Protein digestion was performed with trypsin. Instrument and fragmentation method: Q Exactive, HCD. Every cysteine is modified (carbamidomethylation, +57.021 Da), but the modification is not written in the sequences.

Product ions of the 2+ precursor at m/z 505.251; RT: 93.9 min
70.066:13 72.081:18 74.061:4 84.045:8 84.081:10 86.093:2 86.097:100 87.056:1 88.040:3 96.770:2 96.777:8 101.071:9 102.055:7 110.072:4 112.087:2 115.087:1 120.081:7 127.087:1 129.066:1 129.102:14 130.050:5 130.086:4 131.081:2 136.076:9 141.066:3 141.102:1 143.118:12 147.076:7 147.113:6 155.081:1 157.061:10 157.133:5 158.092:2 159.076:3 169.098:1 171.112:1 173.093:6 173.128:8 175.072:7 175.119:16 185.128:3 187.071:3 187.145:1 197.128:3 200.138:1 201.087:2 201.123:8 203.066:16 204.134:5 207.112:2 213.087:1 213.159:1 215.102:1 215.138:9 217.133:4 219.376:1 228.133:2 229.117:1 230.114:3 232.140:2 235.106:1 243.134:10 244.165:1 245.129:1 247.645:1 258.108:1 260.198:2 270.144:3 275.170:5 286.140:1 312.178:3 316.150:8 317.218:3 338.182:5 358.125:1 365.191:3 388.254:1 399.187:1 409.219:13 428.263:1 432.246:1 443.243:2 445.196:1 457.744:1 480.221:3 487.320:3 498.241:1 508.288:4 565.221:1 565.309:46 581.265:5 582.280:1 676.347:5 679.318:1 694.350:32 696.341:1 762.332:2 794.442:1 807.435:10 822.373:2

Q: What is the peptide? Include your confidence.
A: {"SDLEGVAYR": "near certain"}

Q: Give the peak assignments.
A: 72.081: imm V; 84.045: imm E-H2O; 86.097: imm L/I; 88.040: imm D; 102.055: imm E; 112.087: imm R-NH3; 136.076: imm Y; 143.118: internal VA-CO; 158.092: y1-NH3; 159.076: internal EG-CO; 171.112: internal VA; 175.072: a2; 175.119: y1; 187.071: internal EG; 201.123: internal DL-CO; 203.066: b2; 207.112: internal AY-CO; 215.138: internal LE-CO; 228.133: internal GVA; 229.117: internal DL; 235.106: internal AY; 243.134: internal LE; 286.140: internal EGV; 316.150: b3; 338.182: y2; 409.219: y3; 445.196: b4; 508.288: y4; 565.309: y5; 676.347: y6-H2O; 694.350: y6; 807.435: y7

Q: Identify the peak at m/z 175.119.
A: Ion: y1. m/z: 175.119. Corresponds to the last residue (R), charge 1+.

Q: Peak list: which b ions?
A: b2, b3 and b4.

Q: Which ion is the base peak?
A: Peak at m/z 86.097, assigned imm L/I: the immonium ion of leucine or isoleucine.